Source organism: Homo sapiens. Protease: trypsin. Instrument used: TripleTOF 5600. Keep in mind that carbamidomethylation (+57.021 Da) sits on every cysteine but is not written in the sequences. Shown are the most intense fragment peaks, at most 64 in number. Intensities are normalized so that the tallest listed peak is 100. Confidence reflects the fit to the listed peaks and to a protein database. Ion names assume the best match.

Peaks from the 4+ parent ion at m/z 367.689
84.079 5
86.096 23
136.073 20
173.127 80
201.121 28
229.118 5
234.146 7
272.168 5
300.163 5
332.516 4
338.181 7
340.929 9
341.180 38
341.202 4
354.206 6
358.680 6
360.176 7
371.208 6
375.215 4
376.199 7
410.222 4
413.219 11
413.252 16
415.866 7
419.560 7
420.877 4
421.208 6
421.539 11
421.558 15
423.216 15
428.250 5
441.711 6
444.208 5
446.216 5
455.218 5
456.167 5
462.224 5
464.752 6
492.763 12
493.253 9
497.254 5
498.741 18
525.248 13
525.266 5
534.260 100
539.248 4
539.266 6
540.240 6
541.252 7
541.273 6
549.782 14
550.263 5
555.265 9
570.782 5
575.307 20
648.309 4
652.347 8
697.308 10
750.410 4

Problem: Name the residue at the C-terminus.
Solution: Lysine, symbol K.

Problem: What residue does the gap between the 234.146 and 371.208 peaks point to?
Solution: They sit 137.062 apart, and that matches histidine (H) (residue mass 137.059).

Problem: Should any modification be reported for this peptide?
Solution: None.

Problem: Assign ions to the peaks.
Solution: 234.146 = y2 | 371.208 = y3 | 375.215 = y6^2 | 455.218 = y7^2 | 498.741 = y8^2 | 534.260 = y9^2 | 423.216 = y11^3 | 201.121 = b2 | 446.216 = y7-H2O^2 | 525.248 = y9-H2O^2 | 173.127 = a2 | 456.167 = internal ASCH | 86.096 = imm L/I

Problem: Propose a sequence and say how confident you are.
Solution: SISLASCHQLHSK
Conf.: 0.99
Lower-ranked matches: none found

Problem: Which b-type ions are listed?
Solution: b2.

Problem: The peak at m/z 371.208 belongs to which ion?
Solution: The ion y3 gives the peak at m/z 371.208; it corresponds to the last 3 residues (HSK), charge 1+.